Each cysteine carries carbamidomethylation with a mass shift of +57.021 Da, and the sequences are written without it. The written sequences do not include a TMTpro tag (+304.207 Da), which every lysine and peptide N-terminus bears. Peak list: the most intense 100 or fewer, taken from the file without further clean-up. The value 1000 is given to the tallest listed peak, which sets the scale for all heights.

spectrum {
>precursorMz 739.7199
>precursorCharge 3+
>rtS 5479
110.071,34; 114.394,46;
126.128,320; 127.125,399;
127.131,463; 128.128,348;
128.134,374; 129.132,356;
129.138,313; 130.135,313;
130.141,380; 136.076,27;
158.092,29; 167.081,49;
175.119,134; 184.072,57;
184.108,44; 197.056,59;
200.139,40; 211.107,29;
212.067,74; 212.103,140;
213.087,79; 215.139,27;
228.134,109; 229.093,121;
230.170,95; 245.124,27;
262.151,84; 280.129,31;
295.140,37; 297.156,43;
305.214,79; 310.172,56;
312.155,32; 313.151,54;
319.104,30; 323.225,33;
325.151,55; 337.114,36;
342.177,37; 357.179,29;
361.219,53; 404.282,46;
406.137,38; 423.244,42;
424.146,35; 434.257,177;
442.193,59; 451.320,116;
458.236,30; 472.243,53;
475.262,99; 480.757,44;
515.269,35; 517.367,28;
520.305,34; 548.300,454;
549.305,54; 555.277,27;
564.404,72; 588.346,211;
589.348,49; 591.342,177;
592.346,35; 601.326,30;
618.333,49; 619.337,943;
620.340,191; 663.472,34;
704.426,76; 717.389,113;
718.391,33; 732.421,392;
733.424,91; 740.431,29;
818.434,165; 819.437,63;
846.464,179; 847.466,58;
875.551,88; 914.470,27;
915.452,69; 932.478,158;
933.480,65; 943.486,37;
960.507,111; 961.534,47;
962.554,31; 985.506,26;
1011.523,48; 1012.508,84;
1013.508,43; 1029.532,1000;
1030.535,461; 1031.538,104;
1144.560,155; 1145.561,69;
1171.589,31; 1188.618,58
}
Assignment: ENALNNLDPNTELNVSR
ID confidence: confident
Alternative assignments: none
Mods: only the fixed ones | Elemental formula: C86[13C]7H154N26[15N]2O34 | Backbone bonds with an ion: 16 of 16 | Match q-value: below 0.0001 | Protein match: Dystrobrevin alpha (DTNA, Q9Y4J8) | Location: 64-80 | Species: Homo sapiens | Observed mass: 2216.138 Da | Order taken from the database: none
Assignments:
126.128 tag reporter
127.125 tag reporter
127.131 tag reporter
128.128 tag reporter
128.134 tag reporter
129.132 tag reporter
129.138 tag reporter
130.135 tag reporter
130.141 tag reporter
158.092 y1-NH3
175.119 y1
184.108 int(PN-CO)
200.139 int(LN-CO)
212.103 int(PN)
213.087 int(DP)
228.134 int(LN)
229.093 int(NN)
245.124 y2-NH3
262.151 y2
295.140 int(PNT-H2O)
305.214 cleaved tag
313.151 int(PNT)
342.177 int(LNN)
357.179 int(ELN)
361.219 y3
434.257 b1
442.193 int(PNTE)
458.236 y4-NH3
475.262 y4
515.269 y9^2
520.305 a2
548.300 b2
549.305 b2+i
555.277 int(PNTEL)
588.346 y5
589.348 y5+i
591.342 a3
592.346 a3+i
601.326 b3-H2O
619.337 b3
620.340 b3+i
704.426 a4
717.389 y6
718.391 y6+i
732.421 b4
733.424 b4+i
818.434 y7
819.437 y7+i
846.464 b5
847.466 b5+i
914.470 y8-H2O
915.452 y8-NH3
932.478 y8
933.480 y8+i
943.486 b6-NH3
960.507 b6
1011.523 y9-H2O
1012.508 y9-NH3
1013.508 y9-NH3+i
1029.532 y9
1030.535 y9+i
1031.538 y9+2i
1144.560 y10
1145.561 y10+i
1171.589 b8-NH3
1188.618 b8

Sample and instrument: Biological source: Homo sapiens. Peptides were produced with trypsin as the protease. Mass spectrometer: Orbitrap Exploris 480. Fragmentation method: HCD.